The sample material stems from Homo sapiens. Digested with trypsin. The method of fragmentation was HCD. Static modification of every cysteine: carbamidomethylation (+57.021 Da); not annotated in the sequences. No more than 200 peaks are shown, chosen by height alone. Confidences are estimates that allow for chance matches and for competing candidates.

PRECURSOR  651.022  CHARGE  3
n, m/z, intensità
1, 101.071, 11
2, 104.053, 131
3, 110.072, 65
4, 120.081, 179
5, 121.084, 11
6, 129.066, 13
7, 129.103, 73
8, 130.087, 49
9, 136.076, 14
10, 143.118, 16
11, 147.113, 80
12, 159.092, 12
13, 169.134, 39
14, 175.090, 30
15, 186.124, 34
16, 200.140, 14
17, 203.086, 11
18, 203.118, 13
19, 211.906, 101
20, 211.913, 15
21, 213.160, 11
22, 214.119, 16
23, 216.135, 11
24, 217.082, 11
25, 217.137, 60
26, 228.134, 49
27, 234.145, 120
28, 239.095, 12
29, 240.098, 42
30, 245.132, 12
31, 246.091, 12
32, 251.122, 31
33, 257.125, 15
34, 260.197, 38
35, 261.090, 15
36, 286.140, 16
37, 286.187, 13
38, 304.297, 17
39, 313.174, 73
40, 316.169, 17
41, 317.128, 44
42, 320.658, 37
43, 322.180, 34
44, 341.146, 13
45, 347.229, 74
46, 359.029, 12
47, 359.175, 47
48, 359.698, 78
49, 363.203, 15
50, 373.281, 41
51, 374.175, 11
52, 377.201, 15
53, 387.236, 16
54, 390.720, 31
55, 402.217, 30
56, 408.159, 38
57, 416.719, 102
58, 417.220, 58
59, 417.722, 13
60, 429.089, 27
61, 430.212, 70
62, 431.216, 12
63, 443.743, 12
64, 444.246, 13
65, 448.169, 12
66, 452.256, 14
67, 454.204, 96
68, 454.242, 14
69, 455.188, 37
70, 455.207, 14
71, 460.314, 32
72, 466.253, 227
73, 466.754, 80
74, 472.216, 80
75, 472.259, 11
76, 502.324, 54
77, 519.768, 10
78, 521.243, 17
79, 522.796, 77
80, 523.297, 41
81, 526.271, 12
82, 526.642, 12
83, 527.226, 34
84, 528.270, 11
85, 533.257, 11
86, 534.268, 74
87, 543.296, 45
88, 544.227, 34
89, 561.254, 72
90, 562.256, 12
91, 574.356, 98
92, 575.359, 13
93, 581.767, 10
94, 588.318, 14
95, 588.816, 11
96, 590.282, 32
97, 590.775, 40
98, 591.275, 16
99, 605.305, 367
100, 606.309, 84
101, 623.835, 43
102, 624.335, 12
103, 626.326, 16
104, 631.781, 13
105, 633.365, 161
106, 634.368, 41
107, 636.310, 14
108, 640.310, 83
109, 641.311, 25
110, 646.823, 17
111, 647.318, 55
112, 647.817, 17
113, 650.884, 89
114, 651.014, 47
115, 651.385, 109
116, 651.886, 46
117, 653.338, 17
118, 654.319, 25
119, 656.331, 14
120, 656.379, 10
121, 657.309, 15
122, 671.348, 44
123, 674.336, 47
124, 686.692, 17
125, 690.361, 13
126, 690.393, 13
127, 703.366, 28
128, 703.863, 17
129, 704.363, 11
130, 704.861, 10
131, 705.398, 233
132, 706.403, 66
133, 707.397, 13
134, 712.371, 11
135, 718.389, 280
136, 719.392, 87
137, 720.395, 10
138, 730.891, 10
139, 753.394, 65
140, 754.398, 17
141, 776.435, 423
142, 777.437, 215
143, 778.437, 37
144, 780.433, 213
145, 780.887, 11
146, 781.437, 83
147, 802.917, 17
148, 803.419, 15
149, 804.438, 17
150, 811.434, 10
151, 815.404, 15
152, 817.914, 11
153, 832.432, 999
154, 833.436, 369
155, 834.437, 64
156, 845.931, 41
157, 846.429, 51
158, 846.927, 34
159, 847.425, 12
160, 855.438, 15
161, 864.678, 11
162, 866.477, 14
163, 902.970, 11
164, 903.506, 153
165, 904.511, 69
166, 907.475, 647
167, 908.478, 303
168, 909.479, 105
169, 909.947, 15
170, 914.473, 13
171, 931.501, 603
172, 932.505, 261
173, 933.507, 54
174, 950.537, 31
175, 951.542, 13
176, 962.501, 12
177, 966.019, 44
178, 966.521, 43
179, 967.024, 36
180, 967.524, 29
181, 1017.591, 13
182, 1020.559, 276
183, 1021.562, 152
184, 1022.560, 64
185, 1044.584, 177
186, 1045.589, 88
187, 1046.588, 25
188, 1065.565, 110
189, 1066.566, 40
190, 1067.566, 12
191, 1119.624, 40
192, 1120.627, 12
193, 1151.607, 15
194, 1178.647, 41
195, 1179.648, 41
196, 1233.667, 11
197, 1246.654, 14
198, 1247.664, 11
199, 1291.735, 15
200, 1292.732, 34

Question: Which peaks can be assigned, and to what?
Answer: 147.113 y1 +K, 234.145 y2 +S, 347.229 y3 +I, 460.314 y4 +I, 574.356 y5 +N, 705.398 y6 +M, 776.435 y7 +A, 907.475 y8 +M, 454.242 y8^2+, 1020.559 y9 +L, 1119.624 y10 +V, 1233.667 y11 +N, 534.268 b4, 605.305 b5 +A, 718.389 b6 +L, 359.698 b6^2+, 832.432 b7 +N, 416.719 b7^2+, 931.501 b8 +V, 466.253 b8^2+, 1044.584 b9 +L, 522.796 b9^2+, 588.318 b10^2+ +M, 1246.654 b11 +A, 623.835 b11^2+, 802.917 b14^2+ +MNI, 902.970 b16^2+ +IS, 129.103 y1-H2O, 130.087 y1-NH3, 216.135 y2-H2O, 120.081 b2-NH3^2+, 402.217 b3-NH3, 815.404 b7-NH3, 914.473 b8-NH3, 690.393 a6, 804.438 a7, 903.506 a8, 175.090 internal MA-CO, 186.124 internal NV-CO, 200.140 internal LN-CO, 203.086 internal MA, 213.160 internal VL, 214.119 internal NV, 217.137 internal LM-CO, 228.134 internal LN, 245.132 internal LM, 246.091 internal MN, 316.169 internal LMA, 317.128 internal AMN, 359.175 internal MNI, 430.212 internal AMNI, 448.169 internal MAMN, 472.259 internal MNII, 104.053 immonium M, 136.076 immonium Y, 417.220 b7^2+ isotope, 417.722 b7^2+ 2nd isotope, 431.216 internal AMNI isotope, 466.754 b8^2+ isotope, 523.297 b9^2+ isotope, 575.359 y5 isotope, 588.816 b10^2+ isotope, 606.309 b5 isotope, 624.335 b11^2+ isotope, 706.403 y6 isotope, 719.392 b6 isotope, 720.395 b6 2nd isotope, 777.437 y7 isotope, 778.437 y7 2nd isotope, 803.419 b14^2+ isotope, 833.436 b7 isotope, 834.437 b7 2nd isotope, 904.511 a8 isotope, 908.478 y8 isotope, 909.479 y8 2nd isotope, 932.505 b8 isotope, 933.507 b8 2nd isotope, 1021.562 y9 isotope, 1022.560 y9 2nd isotope, 1045.589 b9 isotope, 1046.588 b9 2nd isotope, 1120.627 y10 isotope, 1247.664 b11 isotope

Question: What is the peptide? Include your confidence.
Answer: RVYDALNVLMAMNIISK
Reliability: 99%

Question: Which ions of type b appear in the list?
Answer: b4, b5, b6, b7, b8, b9, b10, b11, b14 and b16.

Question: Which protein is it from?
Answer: Transcription factor Dp-1 (TFDP1, Q14186), residues 168 to 184; number of other genes with the same peptide: 1.